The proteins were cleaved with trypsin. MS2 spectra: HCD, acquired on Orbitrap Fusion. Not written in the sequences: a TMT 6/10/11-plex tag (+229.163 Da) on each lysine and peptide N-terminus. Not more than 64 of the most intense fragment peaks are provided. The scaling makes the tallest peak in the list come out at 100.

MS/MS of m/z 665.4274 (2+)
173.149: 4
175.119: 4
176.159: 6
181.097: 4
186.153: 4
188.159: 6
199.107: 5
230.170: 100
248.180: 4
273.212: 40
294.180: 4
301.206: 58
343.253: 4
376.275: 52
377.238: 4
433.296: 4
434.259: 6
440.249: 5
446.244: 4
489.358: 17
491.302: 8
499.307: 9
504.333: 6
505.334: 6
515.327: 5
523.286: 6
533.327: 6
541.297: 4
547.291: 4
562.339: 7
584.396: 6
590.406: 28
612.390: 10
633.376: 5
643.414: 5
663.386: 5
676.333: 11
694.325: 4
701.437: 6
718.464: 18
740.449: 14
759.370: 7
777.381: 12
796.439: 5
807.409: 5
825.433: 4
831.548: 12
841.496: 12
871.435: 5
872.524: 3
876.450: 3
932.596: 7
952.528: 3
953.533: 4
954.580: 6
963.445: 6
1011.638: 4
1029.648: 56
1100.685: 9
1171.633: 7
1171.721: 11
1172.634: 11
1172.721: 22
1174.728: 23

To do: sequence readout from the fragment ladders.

A neutral mass of 1328.840 Da follows from the precursor at m/z 665.4274 with charge 2+.

Take water plus a proton (19.018) as the start and read the y series from the C-terminus:
y1 376.275: +357.257 = K(+229.16)
y2 489.358: +113.083 = L/I
y3 590.406: +101.048 = T
y4 718.464: +128.058 = Q
y5 831.548: +113.084 = L/I
y6 932.596: +101.048 = T
y7 1029.648: +97.052 = P
Step from the last y ion to MH+: 300.20 = A with the terminal +229.16

b ladder as read from the N-terminus, with a proton (1.007) as the base:
b1 301.206: +300.199 = A with the terminal +229.16
b3 499.307: +198.101 = tentatively P + T, order unknown
b4 612.390: +113.083 = L/I
b5 740.449: +128.059 = Q
b6 841.496: +101.047 = T
b7 954.580: +113.084 = L/I
Delta mass, final b ion to full peptide (MH+ minus water): 357.26 = K(+229.16)

The sequence assigned to this spectrum is APTLQTIK, and its computed mass is 1328.843 Da. Caveat: nothing in these steps tells L from I.

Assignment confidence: high, 99%
Peak annotations: 181.097 internal PT-H2O, 199.107 internal PT, 230.170 intact tag, 273.212 a1, 301.206 b1, 376.275 y1, 440.249 internal PTLQ, 489.358 y2, 499.307 b3, 515.327 y7++, 541.297 internal PTLQT, 584.396 a4, 590.406 y3, 612.390 b4, 701.437 y4-NH3, 718.464 y4, 740.449 b5, 831.548 y5, 841.496 b6, 932.596 y6, 954.580 b7, 1011.638 y7-H2O, 1029.648 y7